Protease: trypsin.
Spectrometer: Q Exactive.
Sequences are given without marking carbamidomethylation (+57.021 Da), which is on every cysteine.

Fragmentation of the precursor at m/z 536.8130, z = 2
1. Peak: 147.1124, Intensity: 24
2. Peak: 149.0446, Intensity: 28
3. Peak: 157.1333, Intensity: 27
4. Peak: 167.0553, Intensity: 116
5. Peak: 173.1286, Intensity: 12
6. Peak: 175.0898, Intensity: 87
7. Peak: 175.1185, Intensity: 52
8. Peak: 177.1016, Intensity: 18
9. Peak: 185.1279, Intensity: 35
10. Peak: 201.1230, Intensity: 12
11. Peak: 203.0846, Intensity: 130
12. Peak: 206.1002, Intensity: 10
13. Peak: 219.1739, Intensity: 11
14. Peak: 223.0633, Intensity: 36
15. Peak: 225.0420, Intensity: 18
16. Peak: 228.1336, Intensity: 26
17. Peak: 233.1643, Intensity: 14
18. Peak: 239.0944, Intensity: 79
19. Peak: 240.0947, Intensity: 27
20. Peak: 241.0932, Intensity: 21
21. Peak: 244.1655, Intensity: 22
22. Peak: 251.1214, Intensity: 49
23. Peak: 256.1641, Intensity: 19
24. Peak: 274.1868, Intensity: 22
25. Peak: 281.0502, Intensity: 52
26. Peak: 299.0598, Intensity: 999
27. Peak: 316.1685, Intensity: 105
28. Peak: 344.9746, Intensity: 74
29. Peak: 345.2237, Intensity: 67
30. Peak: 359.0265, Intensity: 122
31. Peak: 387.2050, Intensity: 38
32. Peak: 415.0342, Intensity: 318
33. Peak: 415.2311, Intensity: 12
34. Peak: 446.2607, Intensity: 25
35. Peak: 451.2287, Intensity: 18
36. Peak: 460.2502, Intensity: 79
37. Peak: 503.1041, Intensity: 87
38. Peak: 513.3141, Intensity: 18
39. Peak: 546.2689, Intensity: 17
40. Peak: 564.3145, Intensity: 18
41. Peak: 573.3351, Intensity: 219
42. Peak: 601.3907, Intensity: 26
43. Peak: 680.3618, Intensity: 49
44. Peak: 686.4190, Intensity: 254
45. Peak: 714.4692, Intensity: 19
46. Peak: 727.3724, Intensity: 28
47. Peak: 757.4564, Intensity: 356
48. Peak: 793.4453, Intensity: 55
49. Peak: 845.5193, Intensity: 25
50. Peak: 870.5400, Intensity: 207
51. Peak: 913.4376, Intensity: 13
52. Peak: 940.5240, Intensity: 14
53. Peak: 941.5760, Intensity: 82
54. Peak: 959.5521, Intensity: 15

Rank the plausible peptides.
{"MALALLDAVR": 0.99}

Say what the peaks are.
y7 (757.4564) | y6 (686.4190) | y5 (573.3351) | y8 (870.5400) | b2 (203.0846) | b3 (316.1685) | a2 (175.0898) | y9 (941.5760) | y4 (460.2502) | y3 (345.2237) | y1 (175.1185) | b4 (387.2050) | y2 (274.1868) | internal ALA (256.1641)

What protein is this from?
Atrial natriuretic peptide receptor 1 (NPR1, P16066), residues 948 to 957.

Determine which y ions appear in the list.
y1, y2, y3, y4, y5, y6, y7, y8 and y9.

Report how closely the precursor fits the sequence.
We calculate m/z 536.8128, so the error is +0.4 ppm.

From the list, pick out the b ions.
b2, b3 and b4.